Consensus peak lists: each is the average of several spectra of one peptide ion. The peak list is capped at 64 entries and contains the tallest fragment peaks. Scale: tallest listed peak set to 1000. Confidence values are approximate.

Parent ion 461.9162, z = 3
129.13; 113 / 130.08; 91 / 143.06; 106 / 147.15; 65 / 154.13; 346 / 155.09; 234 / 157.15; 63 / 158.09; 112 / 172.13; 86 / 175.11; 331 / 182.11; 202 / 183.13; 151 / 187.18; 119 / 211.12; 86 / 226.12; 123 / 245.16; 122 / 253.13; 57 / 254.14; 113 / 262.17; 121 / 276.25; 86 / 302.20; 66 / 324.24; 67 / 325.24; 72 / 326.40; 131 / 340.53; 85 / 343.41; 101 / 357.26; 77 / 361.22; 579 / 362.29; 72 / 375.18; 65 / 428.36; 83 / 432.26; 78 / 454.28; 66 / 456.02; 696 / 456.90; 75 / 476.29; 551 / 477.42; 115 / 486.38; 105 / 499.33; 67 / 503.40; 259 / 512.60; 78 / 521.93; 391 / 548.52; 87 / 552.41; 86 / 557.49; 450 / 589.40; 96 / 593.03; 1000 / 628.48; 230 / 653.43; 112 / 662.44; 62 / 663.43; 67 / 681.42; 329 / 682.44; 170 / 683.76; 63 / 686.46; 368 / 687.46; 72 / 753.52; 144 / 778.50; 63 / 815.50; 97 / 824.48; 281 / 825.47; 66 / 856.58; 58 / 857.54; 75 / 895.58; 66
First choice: QAAAAREPIDVSR - 0.99
Modified residues: none | Elemental formula: C57H98N20O20 | Matched intensity: 61% | Cleavages seen: 12 of 12
Peak assignments: 157.15 [y1-H2O], 158.09 [y1-NH3], 172.13 [a2], 175.11 [y1], 182.11 [b2-H2O], 245.16 [y2-NH3], 253.13 [b3-H2O], 254.14 [b3-NH3], 262.17 [y2], 276.25 [b6-H2O(2+)], 324.24 [b4-H2O], 325.24 [b4-NH3], 361.22 [y3], 362.29 [y3 isotope], 456.02 [p-H2O(3+)], 476.29 [y4], 477.42 [y4 isotope], 486.38 [y8(2+)], 503.40 [b10-H2O(2+)], 521.93 [y9(2+)], 557.49 [y10(2+)], 589.40 [y5], 593.03 [y11(2+)], 628.48 [y12(2+)], 686.46 [y6], 687.46 [y6 isotope], 815.50 [y7]

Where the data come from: The biological material was derived from Zea mays. Fragmentation = HCD. The fragment scans are low resolution (about ±0.5 m/z).